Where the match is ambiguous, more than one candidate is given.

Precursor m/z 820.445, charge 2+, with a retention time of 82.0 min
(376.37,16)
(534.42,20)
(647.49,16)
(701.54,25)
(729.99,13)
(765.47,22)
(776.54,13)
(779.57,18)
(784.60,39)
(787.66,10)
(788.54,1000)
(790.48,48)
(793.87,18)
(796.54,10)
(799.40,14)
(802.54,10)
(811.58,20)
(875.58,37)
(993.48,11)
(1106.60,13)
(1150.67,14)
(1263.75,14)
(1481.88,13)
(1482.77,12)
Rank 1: [TMT6plex]-M[Oxidation]IC[Carbamidomethyl]DVEISAK[TMT6plex]
Estimated confidence: strong, 90%
Other possibilities: none
Modifications: a TMT 6/10/11-plex tag on the N-terminus, oxidation on M1, carbamidomethylation on C3 and a TMT 6/10/11-plex tag on K10
Molecular formula: C64[13C]8H124N14[15N]2O22S2
Explained intensity: 9%
Bond coverage: 4 of 9
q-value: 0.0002
Source protein: DNA polymerase alpha catalytic subunit (POLA1, P09884)
Position in protein: 689-698
Species: Homo sapiens
Neutral mass: 1638.875 Da
Fragment assignments: y(6) = 875.58, b(4) = 765.47, y(3) = 534.42, y(4) = 647.49, y(1) = 376.37, b(7) = 1106.60, b(6) = 993.48

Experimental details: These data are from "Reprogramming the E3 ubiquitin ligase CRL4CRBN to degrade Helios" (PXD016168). The biological material was derived from Homo sapiens. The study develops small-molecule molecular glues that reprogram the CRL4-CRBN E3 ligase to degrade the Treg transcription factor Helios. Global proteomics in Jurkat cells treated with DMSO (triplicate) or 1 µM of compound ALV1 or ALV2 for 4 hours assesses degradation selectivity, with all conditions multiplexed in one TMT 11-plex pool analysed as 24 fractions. Conditions of this sample: run type: fraction series; strain: Jurkat; material: cells; health: T-cell acute lymphoblastic leukemia cell line; time: 4 hours; tmt channels: vehicle (DMSO) x3, ALV1 1 µM, ALV2 1 µM; fraction: 22. Proteolysis was carried out with trypsin. Data were collected with CID fragmentation on Orbitrap Fusion Lumos. Fragments were measured at unit resolution, so match them within 0.5 m/z.